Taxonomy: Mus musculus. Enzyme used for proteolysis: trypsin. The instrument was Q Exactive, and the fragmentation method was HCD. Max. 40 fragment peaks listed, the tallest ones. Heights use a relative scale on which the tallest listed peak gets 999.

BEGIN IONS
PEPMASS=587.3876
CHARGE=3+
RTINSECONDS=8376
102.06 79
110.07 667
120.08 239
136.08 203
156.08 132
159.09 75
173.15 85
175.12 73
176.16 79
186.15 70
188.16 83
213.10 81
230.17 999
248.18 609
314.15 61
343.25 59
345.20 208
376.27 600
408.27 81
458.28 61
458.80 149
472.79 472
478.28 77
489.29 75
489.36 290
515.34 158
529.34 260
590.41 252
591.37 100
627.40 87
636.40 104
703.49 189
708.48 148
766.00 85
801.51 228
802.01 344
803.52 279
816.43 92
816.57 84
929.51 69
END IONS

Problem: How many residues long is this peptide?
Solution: The peptide is 9 residues long.

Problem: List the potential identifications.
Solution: [TMT6plex]-DLK[TMT6plex]EILTLK[TMT6plex]
ID confidence: firm

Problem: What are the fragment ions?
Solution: 102.06 -> immonium E, 230.17 -> whole tag, 345.20 -> b1+, 376.27 -> y1+, 408.27 -> b3++, 458.28 -> b2+, 472.79 -> b4++, 489.36 -> y2+, 529.34 -> b5++, 590.41 -> y3+, 627.40 -> b7-H2O++, 636.40 -> b7++, 703.49 -> y4+, 708.48 -> y8++, 816.57 -> y5+